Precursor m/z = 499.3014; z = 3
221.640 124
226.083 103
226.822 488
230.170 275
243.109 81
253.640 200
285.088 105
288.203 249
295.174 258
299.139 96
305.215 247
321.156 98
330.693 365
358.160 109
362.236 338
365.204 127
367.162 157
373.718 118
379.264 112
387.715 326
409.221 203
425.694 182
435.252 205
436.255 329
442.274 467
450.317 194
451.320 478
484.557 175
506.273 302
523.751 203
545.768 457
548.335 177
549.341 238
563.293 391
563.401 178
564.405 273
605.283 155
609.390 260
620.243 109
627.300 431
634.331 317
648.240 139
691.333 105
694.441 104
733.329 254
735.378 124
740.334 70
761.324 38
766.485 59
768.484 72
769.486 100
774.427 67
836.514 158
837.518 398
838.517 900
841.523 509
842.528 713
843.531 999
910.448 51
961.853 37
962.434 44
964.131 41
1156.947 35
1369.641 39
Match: (tmtpro)-HFANLGTK(tmtpro)
Probability: 98%
Mods: a TMTpro tag on the N-terminus and a TMTpro tag on K8
Molecular formula: C56[13C]14H112N14[15N]4O17
Monoisotopic mass: 1494.8804 Da
Precursor error: +1.3 ppm
Share of listed intensity explained: 20%
Protein: Two-component response regulator homolog (Bd2154, Q6ML64)
Species: Bdellovibrio bacteriovorus
Peak assignments: 451.320: y1 | 609.390: y3 | 836.514: y5 | 442.274: b1 | 221.640: b1++ | 295.174: b2++ | 330.693: b3++ | 774.427: b4 | 387.715: b4++ | 435.252: b5-H2O++ | 305.215: whole tag

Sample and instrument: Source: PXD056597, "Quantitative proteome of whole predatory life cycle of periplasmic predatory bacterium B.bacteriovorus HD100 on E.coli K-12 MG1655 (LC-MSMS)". Taxon: Bdellovibrio bacteriovorus HD100. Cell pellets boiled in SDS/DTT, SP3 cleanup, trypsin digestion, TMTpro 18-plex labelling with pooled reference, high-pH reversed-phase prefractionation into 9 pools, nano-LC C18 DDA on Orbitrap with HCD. Conditions of this sample: strain: HD100 and K-12 MG1655; material: cell pellet; genotype: wild type; medium: Ca/HEPES buffer. Digestion of the proteins employed trypsin. Instrument: Orbitrap Fusion Lumos.